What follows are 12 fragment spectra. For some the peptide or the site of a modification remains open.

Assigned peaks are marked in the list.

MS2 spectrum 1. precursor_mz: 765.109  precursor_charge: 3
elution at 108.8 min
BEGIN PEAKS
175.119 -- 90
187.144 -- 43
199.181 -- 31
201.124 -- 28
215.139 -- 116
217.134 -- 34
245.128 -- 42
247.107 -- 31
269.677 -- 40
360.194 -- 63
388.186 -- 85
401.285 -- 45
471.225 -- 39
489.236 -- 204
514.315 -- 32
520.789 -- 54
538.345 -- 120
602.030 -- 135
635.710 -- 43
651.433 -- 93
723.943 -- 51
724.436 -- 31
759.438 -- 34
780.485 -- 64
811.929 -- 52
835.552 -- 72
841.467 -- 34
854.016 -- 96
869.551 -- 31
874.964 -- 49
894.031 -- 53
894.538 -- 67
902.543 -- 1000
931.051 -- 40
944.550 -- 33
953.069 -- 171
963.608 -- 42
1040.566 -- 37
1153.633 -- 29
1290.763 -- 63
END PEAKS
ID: no reliable match
Neutral mass: 2292.305 Da

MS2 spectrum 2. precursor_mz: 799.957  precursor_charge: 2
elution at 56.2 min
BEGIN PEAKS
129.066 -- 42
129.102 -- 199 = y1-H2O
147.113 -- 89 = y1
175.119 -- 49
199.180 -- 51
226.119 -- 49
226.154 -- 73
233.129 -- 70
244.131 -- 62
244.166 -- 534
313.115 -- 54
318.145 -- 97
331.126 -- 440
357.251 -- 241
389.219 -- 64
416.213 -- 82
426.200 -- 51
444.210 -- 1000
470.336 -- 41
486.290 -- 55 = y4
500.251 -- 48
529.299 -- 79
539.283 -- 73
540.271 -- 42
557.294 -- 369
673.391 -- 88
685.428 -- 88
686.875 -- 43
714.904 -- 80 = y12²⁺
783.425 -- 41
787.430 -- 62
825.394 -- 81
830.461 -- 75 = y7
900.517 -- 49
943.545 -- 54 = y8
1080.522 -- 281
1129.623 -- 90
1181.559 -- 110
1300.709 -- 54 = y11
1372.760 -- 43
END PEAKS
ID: AVKDELLSEKPEIK (85%)
Chemical formula: C71H123N17O24
Calculated monoisotopic mass: 1597.8927 Da
Bond coverage: 6 of 13
Neutral mass: 1597.899 Da
Order taken from the database: A1-V2, D4-L6, S8-K10, P11-I13
Another precursor seems to contribute: IIDKTQLNPTSLQK (2+), giving 673.391 -> y6 | 787.430 -> y7 | 900.517 -> y8 | 1129.623 -> y10

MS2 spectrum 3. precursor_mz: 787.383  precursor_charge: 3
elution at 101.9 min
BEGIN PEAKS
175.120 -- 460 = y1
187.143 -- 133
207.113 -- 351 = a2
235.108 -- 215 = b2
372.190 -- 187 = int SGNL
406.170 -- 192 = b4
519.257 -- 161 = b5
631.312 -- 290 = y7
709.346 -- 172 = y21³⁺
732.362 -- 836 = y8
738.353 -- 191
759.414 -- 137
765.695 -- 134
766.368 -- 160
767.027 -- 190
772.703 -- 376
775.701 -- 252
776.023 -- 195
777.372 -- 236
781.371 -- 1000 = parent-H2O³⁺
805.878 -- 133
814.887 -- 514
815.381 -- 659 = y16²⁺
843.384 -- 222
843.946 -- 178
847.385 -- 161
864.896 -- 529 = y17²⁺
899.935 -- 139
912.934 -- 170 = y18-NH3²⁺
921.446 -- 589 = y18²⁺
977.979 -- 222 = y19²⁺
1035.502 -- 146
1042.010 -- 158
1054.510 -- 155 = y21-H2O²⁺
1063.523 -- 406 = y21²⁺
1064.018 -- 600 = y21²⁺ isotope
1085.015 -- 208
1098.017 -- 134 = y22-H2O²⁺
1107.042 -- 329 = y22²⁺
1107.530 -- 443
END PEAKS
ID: FSGNLLVSLLGTWSDTSSGGPAR, carrying a potassium ion in place of a proton (+37.956 Da) at an undetermined site (40%)
Neutral mass: 2359.127 Da

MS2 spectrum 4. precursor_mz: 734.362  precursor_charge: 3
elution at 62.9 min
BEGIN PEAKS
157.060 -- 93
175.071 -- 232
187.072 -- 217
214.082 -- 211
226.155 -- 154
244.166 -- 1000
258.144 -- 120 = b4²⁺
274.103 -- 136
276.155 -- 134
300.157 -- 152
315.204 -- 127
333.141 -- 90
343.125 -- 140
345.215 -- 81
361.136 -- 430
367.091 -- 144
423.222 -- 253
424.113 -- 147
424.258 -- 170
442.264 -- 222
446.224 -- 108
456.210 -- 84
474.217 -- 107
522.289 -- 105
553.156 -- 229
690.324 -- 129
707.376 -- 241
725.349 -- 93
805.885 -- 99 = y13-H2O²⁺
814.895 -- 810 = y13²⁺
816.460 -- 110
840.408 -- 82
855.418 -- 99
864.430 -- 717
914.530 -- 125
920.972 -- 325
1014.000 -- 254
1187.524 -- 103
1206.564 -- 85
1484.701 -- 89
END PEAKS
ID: C[+57.0215]RVVGFALQAEMNHFHQR picked at isotope +1 (30%)
Neutral mass: 2200.064 Da (M+1 peak)

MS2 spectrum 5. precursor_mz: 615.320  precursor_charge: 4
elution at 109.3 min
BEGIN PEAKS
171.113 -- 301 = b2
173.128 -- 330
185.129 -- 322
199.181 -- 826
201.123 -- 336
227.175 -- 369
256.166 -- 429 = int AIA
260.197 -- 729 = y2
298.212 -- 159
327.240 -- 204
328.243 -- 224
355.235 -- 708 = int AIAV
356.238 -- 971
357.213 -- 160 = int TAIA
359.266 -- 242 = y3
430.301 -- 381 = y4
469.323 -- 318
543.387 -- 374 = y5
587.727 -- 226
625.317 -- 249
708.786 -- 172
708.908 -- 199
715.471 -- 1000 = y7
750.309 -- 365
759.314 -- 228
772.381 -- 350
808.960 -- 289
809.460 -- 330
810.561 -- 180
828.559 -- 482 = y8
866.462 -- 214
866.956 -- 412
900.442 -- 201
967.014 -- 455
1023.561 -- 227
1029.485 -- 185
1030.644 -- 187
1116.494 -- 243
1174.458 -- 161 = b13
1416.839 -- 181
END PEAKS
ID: AVSGASAGDYSDAIETLLTAIAVIK, carrying a sodium ion in place of a proton (+21.982 Da) at an undetermined site (40%)
Neutral mass: 2457.251 Da

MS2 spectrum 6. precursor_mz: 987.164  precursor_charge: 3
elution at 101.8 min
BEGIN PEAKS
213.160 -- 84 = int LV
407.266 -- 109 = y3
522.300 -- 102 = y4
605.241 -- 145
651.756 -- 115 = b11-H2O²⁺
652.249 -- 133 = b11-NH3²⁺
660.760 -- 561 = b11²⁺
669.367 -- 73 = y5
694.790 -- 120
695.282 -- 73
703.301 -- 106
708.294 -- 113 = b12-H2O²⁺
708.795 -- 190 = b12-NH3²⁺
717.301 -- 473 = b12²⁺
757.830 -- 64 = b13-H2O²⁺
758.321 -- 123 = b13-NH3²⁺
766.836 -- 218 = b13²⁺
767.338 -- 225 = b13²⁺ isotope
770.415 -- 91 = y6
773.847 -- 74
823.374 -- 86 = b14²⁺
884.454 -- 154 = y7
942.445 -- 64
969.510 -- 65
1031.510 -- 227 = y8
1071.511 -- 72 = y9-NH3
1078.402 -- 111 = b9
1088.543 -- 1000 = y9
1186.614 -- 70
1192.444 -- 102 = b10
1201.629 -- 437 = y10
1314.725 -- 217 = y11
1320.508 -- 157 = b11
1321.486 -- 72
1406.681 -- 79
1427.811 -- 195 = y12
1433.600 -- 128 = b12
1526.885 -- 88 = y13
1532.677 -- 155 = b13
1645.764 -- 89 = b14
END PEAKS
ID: TASDDREC[+71.0371]ENQLVLLLGFNTFDFIK (65%)
Neutral mass: 2958.470 Da

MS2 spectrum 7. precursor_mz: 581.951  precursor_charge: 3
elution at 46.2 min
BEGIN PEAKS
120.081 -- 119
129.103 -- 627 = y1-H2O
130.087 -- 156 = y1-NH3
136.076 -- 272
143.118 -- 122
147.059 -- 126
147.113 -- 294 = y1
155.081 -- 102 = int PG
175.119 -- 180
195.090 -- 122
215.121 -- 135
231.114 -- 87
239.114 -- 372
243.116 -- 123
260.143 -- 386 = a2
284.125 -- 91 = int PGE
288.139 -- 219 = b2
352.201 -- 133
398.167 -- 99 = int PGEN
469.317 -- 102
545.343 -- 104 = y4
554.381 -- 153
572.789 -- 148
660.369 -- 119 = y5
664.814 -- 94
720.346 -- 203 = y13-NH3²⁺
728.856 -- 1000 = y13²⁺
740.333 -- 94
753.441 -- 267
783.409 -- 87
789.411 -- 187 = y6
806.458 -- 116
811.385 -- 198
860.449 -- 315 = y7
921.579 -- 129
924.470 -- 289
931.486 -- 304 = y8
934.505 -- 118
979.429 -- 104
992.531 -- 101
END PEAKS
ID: IC[+71.0371]PGENQAAEDELRK (75%)
Neutral mass: 1742.831 Da

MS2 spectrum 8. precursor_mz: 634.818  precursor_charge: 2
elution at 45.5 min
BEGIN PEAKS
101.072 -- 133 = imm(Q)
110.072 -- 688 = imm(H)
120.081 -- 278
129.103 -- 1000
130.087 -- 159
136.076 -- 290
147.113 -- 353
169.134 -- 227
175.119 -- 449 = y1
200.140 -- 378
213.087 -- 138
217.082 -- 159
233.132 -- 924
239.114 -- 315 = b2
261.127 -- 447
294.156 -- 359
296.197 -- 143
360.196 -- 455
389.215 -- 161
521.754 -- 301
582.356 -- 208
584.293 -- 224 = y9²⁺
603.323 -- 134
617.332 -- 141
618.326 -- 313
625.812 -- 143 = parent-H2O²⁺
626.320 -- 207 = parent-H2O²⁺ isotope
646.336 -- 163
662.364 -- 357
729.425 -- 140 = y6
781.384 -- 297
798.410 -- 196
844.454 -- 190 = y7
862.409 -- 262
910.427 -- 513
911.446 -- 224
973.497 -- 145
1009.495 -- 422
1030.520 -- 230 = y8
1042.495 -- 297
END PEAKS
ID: THE[+57.0215]DIEAQIR (70%)
Neutral mass: 1267.621 Da

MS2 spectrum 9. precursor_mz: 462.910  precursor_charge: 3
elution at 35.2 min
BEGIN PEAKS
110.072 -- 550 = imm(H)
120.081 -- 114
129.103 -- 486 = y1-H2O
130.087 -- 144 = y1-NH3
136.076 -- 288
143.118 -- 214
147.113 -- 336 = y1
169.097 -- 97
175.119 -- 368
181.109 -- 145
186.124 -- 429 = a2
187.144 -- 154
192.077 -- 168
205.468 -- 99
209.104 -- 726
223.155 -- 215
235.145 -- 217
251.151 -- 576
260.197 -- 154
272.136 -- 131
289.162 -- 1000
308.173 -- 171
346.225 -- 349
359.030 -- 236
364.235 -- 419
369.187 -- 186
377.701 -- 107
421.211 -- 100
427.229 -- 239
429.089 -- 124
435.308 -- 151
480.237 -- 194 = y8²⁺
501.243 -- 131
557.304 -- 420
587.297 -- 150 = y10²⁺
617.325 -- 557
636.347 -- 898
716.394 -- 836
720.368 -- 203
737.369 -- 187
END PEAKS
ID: NVTLC[+71.0371]GHLHHGK (35%)
Neutral mass: 1385.708 Da

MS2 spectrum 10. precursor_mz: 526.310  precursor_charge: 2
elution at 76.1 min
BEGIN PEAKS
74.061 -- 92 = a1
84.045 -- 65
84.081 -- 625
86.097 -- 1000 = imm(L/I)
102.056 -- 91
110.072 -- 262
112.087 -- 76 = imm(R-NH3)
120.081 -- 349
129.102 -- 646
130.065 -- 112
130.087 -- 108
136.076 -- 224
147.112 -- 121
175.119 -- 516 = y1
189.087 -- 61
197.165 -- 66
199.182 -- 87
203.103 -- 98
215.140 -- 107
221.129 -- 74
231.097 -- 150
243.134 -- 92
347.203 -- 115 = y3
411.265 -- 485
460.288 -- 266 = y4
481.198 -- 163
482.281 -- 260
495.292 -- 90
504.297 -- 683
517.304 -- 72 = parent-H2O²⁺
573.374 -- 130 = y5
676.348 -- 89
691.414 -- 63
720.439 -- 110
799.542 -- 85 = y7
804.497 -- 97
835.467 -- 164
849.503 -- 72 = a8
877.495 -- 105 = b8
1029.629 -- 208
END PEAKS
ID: TEIIILATR plus a sodium ion in place of a proton (+21.982 Da), site not determined (90%)
Neutral mass: 1050.605 Da

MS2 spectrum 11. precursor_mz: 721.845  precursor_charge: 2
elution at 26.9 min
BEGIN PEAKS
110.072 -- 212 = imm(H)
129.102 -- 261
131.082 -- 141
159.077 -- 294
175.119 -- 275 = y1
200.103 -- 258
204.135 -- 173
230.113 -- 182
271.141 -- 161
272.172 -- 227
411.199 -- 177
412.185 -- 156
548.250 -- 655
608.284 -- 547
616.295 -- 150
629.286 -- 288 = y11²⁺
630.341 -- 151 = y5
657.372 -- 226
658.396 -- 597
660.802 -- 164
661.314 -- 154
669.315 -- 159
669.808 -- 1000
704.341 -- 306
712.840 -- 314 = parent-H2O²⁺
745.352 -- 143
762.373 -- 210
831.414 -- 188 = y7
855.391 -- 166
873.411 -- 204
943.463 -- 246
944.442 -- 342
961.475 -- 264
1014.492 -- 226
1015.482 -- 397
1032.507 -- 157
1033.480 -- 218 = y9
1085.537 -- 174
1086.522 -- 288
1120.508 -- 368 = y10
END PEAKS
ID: KGHSSDSNPAIC[+71.0371]R (70%)
Neutral mass: 1441.675 Da

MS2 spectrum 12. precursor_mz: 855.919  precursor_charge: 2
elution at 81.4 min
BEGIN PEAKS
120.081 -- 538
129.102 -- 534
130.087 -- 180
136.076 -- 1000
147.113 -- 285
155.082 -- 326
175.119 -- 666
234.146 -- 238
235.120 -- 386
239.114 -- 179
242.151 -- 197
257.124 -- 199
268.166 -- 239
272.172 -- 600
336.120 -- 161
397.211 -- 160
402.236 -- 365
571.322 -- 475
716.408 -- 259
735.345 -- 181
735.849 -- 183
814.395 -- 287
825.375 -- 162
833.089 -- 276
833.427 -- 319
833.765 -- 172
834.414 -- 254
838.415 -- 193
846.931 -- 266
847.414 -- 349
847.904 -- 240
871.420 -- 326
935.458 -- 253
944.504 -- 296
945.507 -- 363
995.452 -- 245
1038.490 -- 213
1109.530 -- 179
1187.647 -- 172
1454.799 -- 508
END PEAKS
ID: unidentified
Neutral mass: 1709.823 Da

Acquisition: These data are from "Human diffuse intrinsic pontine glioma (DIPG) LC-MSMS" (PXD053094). The biological material was derived from Homo sapiens. Sample details: material: anti-Flag immunoprecipitate from whole-cell lysate; extract: Flag affinity pull-down, SDS-PAGE gel bands. Proteolysis: trypsin. Spectra were acquired by HCD fragmentation; the instrument was Q Exactive HF.